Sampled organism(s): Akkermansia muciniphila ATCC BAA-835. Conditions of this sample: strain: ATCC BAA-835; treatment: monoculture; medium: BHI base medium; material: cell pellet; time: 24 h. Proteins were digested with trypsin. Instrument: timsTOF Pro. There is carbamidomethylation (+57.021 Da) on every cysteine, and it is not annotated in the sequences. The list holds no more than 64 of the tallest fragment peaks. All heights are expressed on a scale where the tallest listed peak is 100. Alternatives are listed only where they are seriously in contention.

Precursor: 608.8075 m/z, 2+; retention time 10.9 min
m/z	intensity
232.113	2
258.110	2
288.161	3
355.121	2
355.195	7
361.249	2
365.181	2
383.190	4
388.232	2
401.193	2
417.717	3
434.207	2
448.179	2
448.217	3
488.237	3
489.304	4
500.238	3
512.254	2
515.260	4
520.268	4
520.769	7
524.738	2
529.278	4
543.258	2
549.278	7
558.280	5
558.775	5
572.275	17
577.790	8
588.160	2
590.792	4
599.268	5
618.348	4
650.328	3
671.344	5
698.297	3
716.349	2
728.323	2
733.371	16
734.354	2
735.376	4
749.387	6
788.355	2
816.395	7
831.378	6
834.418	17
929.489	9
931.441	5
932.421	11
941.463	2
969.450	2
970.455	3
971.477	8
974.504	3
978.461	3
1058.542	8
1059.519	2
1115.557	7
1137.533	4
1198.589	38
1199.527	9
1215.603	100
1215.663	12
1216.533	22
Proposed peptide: TGQ[Ammonia-loss]LTDEQLTK [75%]
Measured neutral mass: 1215.600 Da
Labelled peaks:
361.249,y3
489.304,y4
618.348,y5
733.371,y6
834.418,y7
417.717,y7^2
1058.542,y9
1115.557,y10
558.280,y10^2
383.190,b4
599.268,b6
728.323,b7
969.450,b9
716.349,y6-NH3
816.395,y7-H2O
929.489,y8-H2O
520.769,y9-H2O^2
549.278,y10-H2O^2
365.181,b4-H2O
355.195,a4
941.463,a9